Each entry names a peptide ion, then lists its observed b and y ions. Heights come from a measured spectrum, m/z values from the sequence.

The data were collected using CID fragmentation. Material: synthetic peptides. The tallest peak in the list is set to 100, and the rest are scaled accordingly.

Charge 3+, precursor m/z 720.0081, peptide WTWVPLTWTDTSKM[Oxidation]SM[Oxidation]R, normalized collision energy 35
205.097 1 y3 2+
288.134 4 b2
322.154 1 y2
342.662 1 y5 2+
386.178 1 y6 2+
409.186 1 y3
436.702 1 y7 2+
474.214 4 b3
494.215 1 y8 2+
544.739 1 y9 2+
556.222 4 y4
573.282 7 b4
637.779 2 y10 2+
684.317 2 y5
688.303 5 y11 2+
744.845 1 y12 2+
771.349 1 y6
783.419 1 b6
793.371 52 y13 2+
801.901 1 b13 2+
842.905 24 y14 2+
872.396 1 y7
875.419 1 b14 2+
884.466 1 b7
935.945 100 y15 2+
986.469 9 y16 2+
987.423 1 y8
992.453 1 b16 2+
1070.546 1 b8
1088.471 1 y9
1171.594 1 b9
1274.550 1 y10
1375.598 1 y11
1474.700 1 b12
1585.735 1 y13

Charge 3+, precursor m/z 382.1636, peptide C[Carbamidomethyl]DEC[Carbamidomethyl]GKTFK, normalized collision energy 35
147.113 5 y1
198.118 1 y3 2+
262.166 4 y4 2+
276.065 6 b2
290.676 7 y5 2+
294.181 5 y2
370.692 100 y6 2+
375.631 95 b6 2+
395.229 8 y3
405.107 4 b3
426.155 23 b7 2+
435.213 22 y7 2+
492.726 23 y8 2+
499.689 7 b8 2+
523.324 4 y4
565.138 3 b4
580.345 1 y5
740.376 1 y6
750.255 1 b6
851.302 1 b7
869.419 1 y7

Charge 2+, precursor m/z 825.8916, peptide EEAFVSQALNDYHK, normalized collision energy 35
259.092 1 b2
284.172 3 y2
330.130 6 b3
447.235 10 y3
477.198 5 b4
538.262 3 y9 2+
562.262 11 y4
576.266 8 b5
587.796 6 y10 2+
661.330 13 y11 2+
663.298 3 b6
676.305 26 y5
696.849 29 y12 2+
752.839 2 b13 2+
761.370 5 y13 2+
789.389 26 y6
791.357 5 b7
860.426 35 y7
862.394 8 b8
975.478 8 b9
988.485 14 y8
1075.517 100 y9
1089.521 4 b10
1174.585 35 y10
1204.548 5 b11
1321.654 9 y11
1367.611 4 b12
1392.691 2 y12
1504.670 11 b13

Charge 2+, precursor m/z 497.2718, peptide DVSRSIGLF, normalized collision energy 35
166.086 37 y1
215.103 14 b2
273.138 1 b5 2+
279.170 7 y2
302.135 1 b3
336.192 14 y3
358.190 1 b7 2+
390.224 3 y7 2+
414.732 41 b8 2+
439.758 1 y8 2+
449.276 4 y4
458.236 4 b4
536.308 3 y5
545.268 3 b5
658.352 36 b6
692.409 4 y6
715.373 13 b7
779.441 58 y7
828.457 100 b8

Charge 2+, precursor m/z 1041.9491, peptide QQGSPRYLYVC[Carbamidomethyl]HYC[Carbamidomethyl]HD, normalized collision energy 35
401.178 7 b4
431.134 18 y3
465.743 4 b8 2+
547.275 3 b9 2+
577.213 7 y8 2+
594.198 34 y4
633.755 2 y9 2+
654.332 11 b6
676.824 2 b11 2+
715.287 8 y10 2+
731.257 32 y5
745.354 8 b12 2+
817.395 4 b7
826.886 8 b13 2+
841.864 40 y12 2+
885.380 3 y13 2+
891.287 92 y6
906.901 21 b14 2+
913.891 53 y14 2+
930.479 30 b8
977.920 100 y15 2+
990.356 37 y7
1093.542 13 b9
1153.419 38 y8
1192.611 19 b10
1266.503 5 y9
1352.642 24 b11
1429.566 9 y10
1489.700 18 b12
1585.667 2 y11
1652.764 26 b13
1682.720 5 y12
1812.794 4 b14

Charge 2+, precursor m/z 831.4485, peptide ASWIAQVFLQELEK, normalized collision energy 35
276.155 4 y2
345.156 7 b3
389.239 9 y3
453.750 1 y7 2+
458.240 16 b4
503.284 1 y8 2+
518.282 28 y4
529.277 18 b5
567.314 1 y9 2+
602.832 1 y10 2+
646.341 35 y5
657.336 13 b6
659.374 4 y11 2+
752.414 30 y12 2+
756.404 41 b7
759.425 30 y6
903.472 13 b8
906.493 100 y7
1005.562 45 y8
1016.556 15 b9
1133.620 57 y9
1144.615 22 b10
1204.657 74 y10
1273.658 7 b11
1317.741 18 y11
1386.742 9 b12
1515.784 8 b13

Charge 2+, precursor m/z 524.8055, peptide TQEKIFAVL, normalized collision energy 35
230.114 9 b2
231.170 8 y2
244.129 1 b4 2+
302.207 2 y3
359.156 3 b3
374.205 1 b6 2+
409.724 15 b7 2+
449.276 3 y4
459.258 100 b8 2+
474.282 1 y8 2+
487.251 5 b4
562.360 1 y5
600.335 7 b5
690.455 3 y6
747.404 7 b6
818.441 32 b7
819.497 32 y7
917.509 23 b8
947.556 1 y8

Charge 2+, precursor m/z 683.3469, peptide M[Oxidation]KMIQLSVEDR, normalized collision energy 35
276.138 24 b2
290.146 16 y2
303.148 1 y5 2+
381.206 1 b6 2+
407.178 34 b3
419.188 13 y3
424.722 1 b7 2+
474.256 1 b8 2+
480.261 1 y8 2+
518.257 16 y4
520.262 30 b4
596.291 3 b10 2+
605.289 56 y5
609.829 8 y10 2+
648.321 14 b5
718.373 46 y6
761.405 19 b6
846.432 77 y7
848.437 13 b7
947.505 8 b8
959.516 100 y8
1076.548 14 b9
1090.556 79 y9
1191.575 14 b10
1218.651 2 y10

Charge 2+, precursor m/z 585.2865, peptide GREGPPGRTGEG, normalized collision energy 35
214.130 14 b2
262.103 2 y3
326.164 1 b7 2+
337.167 2 y7 2+
343.172 18 b3
385.693 7 y8 2+
400.194 15 b4
404.215 18 b8 2+
454.738 2 b9 2+
483.249 9 b10 2+
497.247 6 b5
519.252 3 y5
547.771 100 b11 2+
556.776 21 y11 2+
576.274 61 y6
594.299 9 b6
651.321 5 b7
673.326 19 y7
770.379 30 y8
827.401 42 y9
956.443 23 y10

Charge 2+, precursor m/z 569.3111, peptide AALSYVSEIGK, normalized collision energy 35
204.134 30 y2
256.166 20 b3
317.218 16 y3
343.198 26 b4
398.216 1 y7 2+
441.732 1 y8 2+
446.261 34 y4
498.274 91 y9 2+
506.261 35 b5
533.293 73 y5
605.329 30 b6
632.361 98 y6
692.361 16 b7
795.425 79 y7
821.404 13 b8
882.457 100 y8
934.488 50 b9
991.509 8 b10
995.541 35 y9
1066.578 1 y10

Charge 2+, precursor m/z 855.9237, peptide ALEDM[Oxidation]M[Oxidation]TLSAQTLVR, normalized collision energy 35
274.187 6 y2
314.171 1 b3
387.271 11 y3
429.198 5 b4
444.269 1 y8 2+
488.319 32 y4
568.311 1 y10 2+
576.233 4 b5
616.378 34 y5
641.828 18 y11 2+
687.415 35 y6
699.342 14 y12 2+
723.269 9 b6
763.863 20 y13 2+
774.447 100 y7
820.405 8 y14 2+
824.316 53 b7
887.531 21 y8
937.401 30 b8
988.579 24 y9
1024.433 12 b9
1095.470 10 b10
1135.614 13 y10
1223.528 12 b11
1282.649 6 y11
1324.576 6 b12
1397.676 5 y12
1437.660 7 b13
1526.719 1 y13
1536.728 16 b14

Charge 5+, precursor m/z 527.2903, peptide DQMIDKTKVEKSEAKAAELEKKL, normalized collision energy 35
173.116 1 y4 3+
210.811 1 y5 3+
244.093 47 b2
259.171 1 y4 2+
260.197 10 y2
277.504 1 y7 3+
301.183 1 y8 3+
315.713 36 y5 2+
343.882 2 y9 3+
353.855 1 b9 3+
366.173 1 b6 2+
367.561 67 y10 3+
375.133 13 b3
380.234 1 y6 2+
388.292 13 y3
410.575 2 y11 3+
415.753 5 y7 2+
416.697 2 b7 2+
439.567 26 b11 3+
439.586 26 y12 3+
451.271 30 y8 2+
468.578 6 b12 3+
482.284 14 y13 3+
488.217 11 b4
511.592 100 b13 3+
515.319 17 y9 2+
517.334 54 y4
530.279 1 b9 2+
550.837 13 y10 2+
558.321 34 y15 3+
577.970 4 b15 3+
601.019 17 y16 3+
601.649 17 b16 3+
603.244 15 b5
615.359 14 y11 2+
634.702 26 y17 3+
658.848 28 b11 2+
658.875 28 y12 2+
668.342 34 b18 3+
677.400 17 y18 3+
702.364 3 b12 2+
706.037 6 b19 3+
715.742 56 y19 3+
722.922 9 y13 2+
731.339 3 b6
749.051 23 b20 3+
753.437 14 y20 3+
759.461 18 y6
766.885 33 b13 2+
787.443 5 y14 2+
791.749 6 b21 3+
802.403 4 b14 2+
830.498 3 y7
832.387 2 b7
834.448 1 b22 3+
836.978 2 y15 2+
839.803 1 y22 3+
866.451 3 b15 2+
901.535 4 y8
951.549 1 y17 2+
960.482 2 b8
1002.009 4 b18 2+
1015.596 1 y18 2+
1029.630 1 y9
1058.551 1 b19 2+
1059.550 1 b9
1100.667 1 y10
1187.120 1 b21 2+
1188.593 1 b10
1229.710 1 y11